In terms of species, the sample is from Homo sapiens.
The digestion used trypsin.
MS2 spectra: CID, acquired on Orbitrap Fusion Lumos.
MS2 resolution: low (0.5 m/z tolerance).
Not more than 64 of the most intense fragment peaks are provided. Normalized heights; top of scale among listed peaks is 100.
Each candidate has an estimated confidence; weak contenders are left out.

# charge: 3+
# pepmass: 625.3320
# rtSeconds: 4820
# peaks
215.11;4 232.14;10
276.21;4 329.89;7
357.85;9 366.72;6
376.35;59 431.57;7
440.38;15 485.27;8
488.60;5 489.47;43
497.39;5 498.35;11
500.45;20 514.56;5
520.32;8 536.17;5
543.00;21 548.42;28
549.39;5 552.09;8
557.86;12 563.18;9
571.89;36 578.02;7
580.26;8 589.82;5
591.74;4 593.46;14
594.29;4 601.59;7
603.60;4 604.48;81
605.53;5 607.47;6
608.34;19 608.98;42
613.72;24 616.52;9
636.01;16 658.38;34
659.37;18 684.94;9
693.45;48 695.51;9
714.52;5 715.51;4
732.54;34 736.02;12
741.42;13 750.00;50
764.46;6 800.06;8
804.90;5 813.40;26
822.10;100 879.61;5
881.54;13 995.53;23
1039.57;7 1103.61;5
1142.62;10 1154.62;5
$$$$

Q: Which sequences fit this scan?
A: AC[+57.0215]PRPEGLNFQDLK[+229.1629]
Assignment confidence: firm, 99%

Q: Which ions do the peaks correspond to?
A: 822.10 (y12^2+), 604.48 (y3), 376.35 (y1), 750.00 (b13^2+), 693.45 (b12^2+), 489.47 (y2), 571.89 (b10^2+), 732.54 (y4), 548.42 (y12^3+), 995.53 (b9), 636.01 (b11^2+), 440.38 (y5^2+), 881.54 (b8), 498.35 (b9^2+), 232.14 (b2), 1142.62 (b10), 695.51 (y10^2+), 485.27 (b4), 764.46 (y11-H2O^2+), 366.72 (y4^2+), 497.39 (y6^2+), 605.53 (y3 iso1), 879.61 (y5), 714.52 (y4-H2O)

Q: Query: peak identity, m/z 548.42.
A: The annotation at m/z 548.42 is y12^3+, which stands for the last 12 residues (PRPEGLNFQDLK), charge 3+.

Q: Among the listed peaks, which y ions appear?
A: y1, y2, y3, y4, y5, y6, y10 and y12.

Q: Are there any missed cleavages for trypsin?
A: Missed sites: 0.

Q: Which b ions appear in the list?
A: b2, b4, b8, b9, b10, b11, b12 and b13.